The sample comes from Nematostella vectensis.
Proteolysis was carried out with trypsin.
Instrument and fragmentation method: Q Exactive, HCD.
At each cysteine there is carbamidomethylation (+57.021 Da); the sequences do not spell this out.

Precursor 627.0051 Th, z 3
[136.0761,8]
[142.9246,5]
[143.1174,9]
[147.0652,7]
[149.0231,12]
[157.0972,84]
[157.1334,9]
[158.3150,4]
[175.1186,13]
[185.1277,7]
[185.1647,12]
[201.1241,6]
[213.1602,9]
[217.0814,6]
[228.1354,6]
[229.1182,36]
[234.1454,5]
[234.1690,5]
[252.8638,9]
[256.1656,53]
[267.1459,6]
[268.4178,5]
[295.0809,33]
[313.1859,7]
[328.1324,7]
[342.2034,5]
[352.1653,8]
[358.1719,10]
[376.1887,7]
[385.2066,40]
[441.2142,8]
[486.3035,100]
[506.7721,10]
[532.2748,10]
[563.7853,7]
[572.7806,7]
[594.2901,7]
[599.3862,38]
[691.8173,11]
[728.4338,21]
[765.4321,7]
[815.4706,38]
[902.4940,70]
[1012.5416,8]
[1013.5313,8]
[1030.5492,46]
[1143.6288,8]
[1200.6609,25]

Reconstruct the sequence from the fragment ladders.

Charge 3+ and m/z 627.0051 put the neutral mass of the precursor at 1877.993 Da.

The y series goes from the C-terminus, and its starting value is water plus a proton (19.018):
y1 175.1186: +156.1008 = R
y(n) 486.3035: +311.1849 = an unresolved gap
y(n) 599.3862: +113.0827 = L/I
y(n) 728.4338: +129.0476 = E
y(n) 815.4706: +87.0368 = S
y(n) 902.4940: +87.0234 = S
y(n) 1030.5492: +128.0552 = Q
y(n) 1143.6288: +113.0796 = L/I
y(n) 1200.6609: +57.0321 = G
Spacing between the final y ion and MH+: 678.34 = an unresolved gap

Reading the b ions from the N-terminus, with a proton (1.007) as the start:
b(n) 157.0972: +156.0899 = a gap that may be R, or G + V (this step gives no order)
b(n) 256.1656: +99.0684 = V
b(n) 385.2066: +129.0410 = E
b(n) 532.2748: +147.0682 = F

b 532.2748 plus y 1200.6609 differs from the neutral mass plus two protons by 147.07 = F

These steps get as far as <gap 156.0899>VEFFGLQSSEL<gap 311.1849>R, leaving the gaps open. I and L are not distinguished.

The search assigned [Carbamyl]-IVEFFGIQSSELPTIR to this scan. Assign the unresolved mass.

156.0899 = [Carbamyl]-I (calculated 156.090)
311.1849 = PTI (calculated 311.185)
The whole peptide comes to 1877.989 Da, against 1877.993 measured.

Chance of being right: 85%
Marked peaks: 486.30 y4+; 157.10 b1+; 902.49 y8+; 256.17 b2+; 1030.55 y9+; 385.21 b3+; 815.47 y7+; 599.39 y5+; 229.12 internal-VE; 1200.66 y11+; 728.43 y6+; 175.12 y1+; 532.27 b4+; 506.77 y9-H2O++; 1013.53 y9-NH3+; 352.17 internal-FFG; 1143.63 y10+; 1012.54 y9-H2O+; 376.19 internal-VEF; 217.08 internal-SE; 201.12 internal-VE-CO